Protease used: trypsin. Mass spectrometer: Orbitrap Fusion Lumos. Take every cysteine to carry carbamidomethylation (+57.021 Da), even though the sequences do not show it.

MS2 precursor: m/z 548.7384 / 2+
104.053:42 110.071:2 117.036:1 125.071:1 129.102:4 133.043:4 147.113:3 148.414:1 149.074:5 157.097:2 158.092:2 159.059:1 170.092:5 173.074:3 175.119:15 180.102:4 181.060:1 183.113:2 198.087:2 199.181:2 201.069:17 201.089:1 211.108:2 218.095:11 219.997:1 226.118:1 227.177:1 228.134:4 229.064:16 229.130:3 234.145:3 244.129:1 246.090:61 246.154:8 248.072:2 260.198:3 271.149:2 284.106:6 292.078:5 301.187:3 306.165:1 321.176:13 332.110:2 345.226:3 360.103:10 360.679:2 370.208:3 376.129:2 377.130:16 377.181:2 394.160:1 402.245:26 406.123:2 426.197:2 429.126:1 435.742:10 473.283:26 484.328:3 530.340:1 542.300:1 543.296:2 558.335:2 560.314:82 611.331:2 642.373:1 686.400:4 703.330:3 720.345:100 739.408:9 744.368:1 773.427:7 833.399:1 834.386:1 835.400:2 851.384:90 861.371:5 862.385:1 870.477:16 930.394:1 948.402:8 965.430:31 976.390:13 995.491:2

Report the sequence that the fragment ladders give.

Precursor m/z = 548.7384, charge = 2+, neutral mass = 1095.462 Da.

Reading from the C-terminal end, the y series starts at water plus a proton (19.018):
y1 175.119: +156.101 = R
y2 246.154: +71.035 = A
y3 345.226: +99.072 = V
y4 402.245: +57.019 = G
y5 473.283: +71.038 = A
y6 560.314: +87.031 = S
y7 720.345: +160.031 = C(+57.02)
y8 851.384: +131.039 = M
y9 965.430: +114.046 = N
Difference between MH+ and the last y ion: 131.04 = M

b series, read from the N-terminus, starting from a proton (1.007):
b2 246.090: +245.083 = a gap (could be M + N, in either order)
b3 377.130: +131.040 = M

With a calculated mass of 1095.462 Da, MNMCSAGVAR is the matched peptide.

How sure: 99%
Labelled peaks: 104.053 (immonium M) | 129.102 (internal GV-CO) | 133.043 (immonium C(cam)) | 157.097 (internal GV) | 158.092 (y_1-NH3+) | 175.119 (y_1+) | 218.095 (a_2+) | 228.134 (internal AGV) | 229.064 (b_2-NH3+) | 229.130 (y_2-NH3+) | 246.090 (b_2+) | 246.154 (y_2+) | 248.072 (internal CS) | 292.078 (internal MC) | 345.226 (y_3+) | 360.103 (b_3-NH3+) | 360.679 (y_7++) | 376.129 (internal CSAG) | 377.130 (b_3+) | 402.245 (y_4+) | 406.123 (internal NMC) | 426.197 (y_8++) | 473.283 (y_5+) | 542.300 (y_6-H2O+) | 560.314 (y_6+) | 720.345 (y_7+) | 851.384 (y_8+) | 948.402 (y_9-NH3+) | 965.430 (y_9+)